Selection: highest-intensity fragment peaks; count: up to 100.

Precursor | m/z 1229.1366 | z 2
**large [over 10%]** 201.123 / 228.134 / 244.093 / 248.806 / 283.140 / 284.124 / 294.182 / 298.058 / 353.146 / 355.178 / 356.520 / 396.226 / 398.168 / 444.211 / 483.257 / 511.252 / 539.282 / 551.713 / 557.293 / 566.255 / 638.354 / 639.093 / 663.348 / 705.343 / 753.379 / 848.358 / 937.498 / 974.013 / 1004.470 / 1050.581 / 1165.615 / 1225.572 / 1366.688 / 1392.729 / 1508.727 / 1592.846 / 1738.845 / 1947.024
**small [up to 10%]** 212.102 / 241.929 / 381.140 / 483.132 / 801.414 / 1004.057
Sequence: DPANLPWASLNIDIAIDSTGVFK (99%)
PTMs: none; Mass error: -0.0 ppm; Share of listed intensity explained: 61%; Taxon: Saccharomyces cerevisiae; Precursor neutral mass: 2456.259 Da; Order not fixed by the main ion series: D1-A3, P6-A8, S9-L10, N11-I12, A15-I16, S18-V21, F22-K23
Assignments:
- 201.123: int. SL
- 228.134: int. NL
- 283.140: int. PAN
- 284.124: b3+
- 294.182: y2+
- 355.178: int. PWA
- 381.140: b4-NH3+
- 396.226: int. PANL
- 398.168: b4+
- 483.257: a5+
- 511.252: b5+
- 638.354: y6+
- 753.379: y7+
- 937.498: y9+
- 974.013: y18++
- 1050.581: y10+
- 1165.615: y11+
- 1392.729: y13+
- 1592.846: y15+
- 1947.024: y18+

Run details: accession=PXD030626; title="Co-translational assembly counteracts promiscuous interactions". The sample is from Saccharomyces cerevisiae. The sample: material: affinity pull-down eluate. Proteolysis: trypsin. Instrument: Orbitrap Fusion Lumos. Fragment peaks have been charge-reduced to 1+ wherever their charge could be determined.